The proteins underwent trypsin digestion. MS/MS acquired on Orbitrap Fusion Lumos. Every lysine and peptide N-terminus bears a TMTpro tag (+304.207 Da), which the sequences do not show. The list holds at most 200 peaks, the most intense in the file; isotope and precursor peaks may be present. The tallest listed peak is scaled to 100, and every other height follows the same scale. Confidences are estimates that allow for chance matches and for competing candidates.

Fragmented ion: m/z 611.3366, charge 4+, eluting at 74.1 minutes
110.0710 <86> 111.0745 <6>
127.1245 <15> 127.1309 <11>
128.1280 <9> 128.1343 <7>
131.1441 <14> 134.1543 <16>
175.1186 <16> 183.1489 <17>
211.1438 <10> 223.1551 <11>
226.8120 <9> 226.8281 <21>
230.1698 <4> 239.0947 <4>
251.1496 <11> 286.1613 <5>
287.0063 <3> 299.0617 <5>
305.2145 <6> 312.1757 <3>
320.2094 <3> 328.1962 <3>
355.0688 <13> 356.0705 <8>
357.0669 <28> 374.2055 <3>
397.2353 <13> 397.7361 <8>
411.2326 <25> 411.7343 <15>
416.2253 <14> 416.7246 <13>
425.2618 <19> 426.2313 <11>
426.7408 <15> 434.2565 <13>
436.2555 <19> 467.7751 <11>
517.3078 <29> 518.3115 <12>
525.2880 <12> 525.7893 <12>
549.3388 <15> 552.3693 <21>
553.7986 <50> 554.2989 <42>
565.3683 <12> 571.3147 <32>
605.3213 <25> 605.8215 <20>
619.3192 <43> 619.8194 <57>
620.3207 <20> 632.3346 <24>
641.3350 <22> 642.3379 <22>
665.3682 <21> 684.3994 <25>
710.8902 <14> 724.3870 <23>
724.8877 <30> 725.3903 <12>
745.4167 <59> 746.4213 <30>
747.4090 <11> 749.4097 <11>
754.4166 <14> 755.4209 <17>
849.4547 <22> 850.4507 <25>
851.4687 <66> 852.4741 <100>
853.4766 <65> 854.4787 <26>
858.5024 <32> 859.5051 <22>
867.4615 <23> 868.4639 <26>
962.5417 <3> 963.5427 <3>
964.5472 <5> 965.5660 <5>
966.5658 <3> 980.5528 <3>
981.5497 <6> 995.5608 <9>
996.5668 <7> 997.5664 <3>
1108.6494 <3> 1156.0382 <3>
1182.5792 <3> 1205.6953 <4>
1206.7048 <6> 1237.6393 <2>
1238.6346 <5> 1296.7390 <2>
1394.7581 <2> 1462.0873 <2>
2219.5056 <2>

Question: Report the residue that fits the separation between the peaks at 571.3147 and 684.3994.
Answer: Gap: 113.0847 | Match: leucine or isoleucine (L/I) | Residue mass: 113.0841

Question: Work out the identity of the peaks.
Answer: 110.07 imm. H | 111.07 imm. H M+1 | 127.12 reporter ion | 127.13 reporter ion | 128.13 reporter ion | 128.13 reporter ion | 131.14 reporter ion | 134.15 reporter ion | 175.12 y1 | 286.16 b2++ | 305.21 tag ion | 328.20 y3-NH3 | 411.23 b4++ | 411.73 b4++ M+1 | 434.26 b1 | 467.78 b5++ | 517.31 y5 | 518.31 y5 M+1 | 525.29 b6++ | 525.79 b6++ M+1 | 553.80 b7++ | 554.30 b7++ M+1 | 571.31 b2 | 619.32 b8++ | 619.82 b8++ M+1 | 620.32 b8++ M+2 | 632.33 y6 | 684.40 b3 | 724.39 b10++ | 724.89 b10++ M+1 | 725.39 b10++ M+2 | 745.42 y7 | 746.42 y7 M+1 | 849.45 b12++ | 858.50 y8 | 859.51 y8 M+1 | 995.56 y9 | 996.57 y9 M+1 | 997.57 y9 M+2 | 1108.65 y10 | 1205.70 y11 | 1237.64 b8

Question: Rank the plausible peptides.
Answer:
  EHIHIDGMPLHIIDTAGLR, almost certain, 99%
Probably mixed in: MIDTTLPLTDIHR [z=3] - 312.18 y2 | 425.26 y3 | 549.34 b2 | 641.34 y5 | 754.42 y6 | 851.47 y7 | 1394.76 y12